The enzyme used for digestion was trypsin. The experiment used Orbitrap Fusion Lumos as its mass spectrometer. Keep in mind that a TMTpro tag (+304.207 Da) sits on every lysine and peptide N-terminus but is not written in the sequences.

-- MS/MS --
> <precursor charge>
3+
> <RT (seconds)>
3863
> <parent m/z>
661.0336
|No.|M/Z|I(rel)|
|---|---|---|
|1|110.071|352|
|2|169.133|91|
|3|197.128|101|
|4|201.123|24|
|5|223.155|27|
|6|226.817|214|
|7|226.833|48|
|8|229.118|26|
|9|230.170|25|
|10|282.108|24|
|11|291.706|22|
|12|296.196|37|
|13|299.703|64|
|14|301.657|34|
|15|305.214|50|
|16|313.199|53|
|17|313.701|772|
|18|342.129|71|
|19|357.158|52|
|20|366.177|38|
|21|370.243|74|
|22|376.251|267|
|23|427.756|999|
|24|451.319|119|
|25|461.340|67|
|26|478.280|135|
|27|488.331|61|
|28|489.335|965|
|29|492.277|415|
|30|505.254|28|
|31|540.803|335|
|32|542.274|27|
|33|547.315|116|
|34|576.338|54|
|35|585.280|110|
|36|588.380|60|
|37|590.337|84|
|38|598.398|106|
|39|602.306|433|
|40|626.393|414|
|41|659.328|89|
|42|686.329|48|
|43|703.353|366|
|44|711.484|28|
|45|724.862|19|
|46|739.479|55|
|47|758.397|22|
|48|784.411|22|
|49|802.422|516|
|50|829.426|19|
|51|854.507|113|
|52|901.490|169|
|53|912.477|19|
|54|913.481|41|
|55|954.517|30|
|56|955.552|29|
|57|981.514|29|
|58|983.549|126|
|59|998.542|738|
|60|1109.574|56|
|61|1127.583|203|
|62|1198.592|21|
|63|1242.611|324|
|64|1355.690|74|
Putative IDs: {"AIHIDEPVVTPMQAR": "near certain"}
PTMs: only the fixed ones; Molecular formula: C81[13C]7H146N22[15N]2O25S; Calculated mass: 1980.0787 Da; Error: +0.1 ppm; Matched intensity: 87%; Cleavages seen: 11 of 14; Residues whose order the peaks leave open: M12-R15
Fragment assignments: immonium H 110.071; internal PV-CO 169.133; internal PV 197.128; internal VT 201.123; internal ID 229.118; internal PVV 296.196; y5++ 301.657; cleaved tag 305.214; b3++ 313.701; internal DEP 342.129; internal PMQ 357.158; internal HID 366.177; b4++ 370.243; b1 376.251; b5++ 427.756; a2 461.340; b2 489.335; b6++ 492.277; y4 505.254; b7++ 540.803; y5-NH3 585.280; b8++ 590.337; a3 598.398; y5 602.306; b3 626.393; y6-NH3 686.329; y6 703.353; a4 711.484; b4 739.479; y7-H2O 784.411; y7 802.422; b5 854.507; y8 901.490; a6 955.552; y9-NH3 981.514; b6 983.549; y9 998.542; y10-H2O 1109.574; y10 1127.583; y11 1242.611; y12 1355.690